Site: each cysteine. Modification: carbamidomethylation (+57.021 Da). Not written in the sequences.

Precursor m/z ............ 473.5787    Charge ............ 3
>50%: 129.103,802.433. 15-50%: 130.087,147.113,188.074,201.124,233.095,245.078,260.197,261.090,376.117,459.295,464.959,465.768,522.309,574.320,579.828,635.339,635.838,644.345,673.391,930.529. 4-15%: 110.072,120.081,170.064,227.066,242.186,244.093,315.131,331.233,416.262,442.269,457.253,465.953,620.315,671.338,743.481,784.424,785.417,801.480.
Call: MEDIKEVN(+0.98)QALK
Estimated confidence: 95%
Elemental formula: C60H103N15O22S; Monoisotopic mass: 1417.7123 Da; Precursor mass error: +1.4 ppm; Explained intensity: 79%; Protein: RUN and FYVE domain-containing protein 1 (RUFY1, Q96T51); Position in protein: 624-635; Precursor neutral mass: 1417.714 Da
Ions assigned:
mz,ion
129.103,y1-18
130.087,y1-17
147.113,y1
227.066,int(ED-18)
233.095,a2
242.186,y2-18
244.093,int(N(+0.98)Q)
245.078,int(ED)
260.197,y2
261.090,b2
315.131,int(N(+0.98)QA)
331.233,y3
376.117,b3
442.269,y4-17
457.253,y8-17^2
459.295,y4
465.768,y8^2
522.309,y9^2
574.320,y5
579.828,y10^2
635.339,y11-18^2
635.838,y11-17^2
644.345,y11^2
673.391,y6
784.424,y7-18
785.417,y7-17
802.433,y7
930.529,y8

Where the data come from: This sample is of Homo sapiens origin. The protein sample was treated with trypsin for digestion. Fragmentation was done with HCD.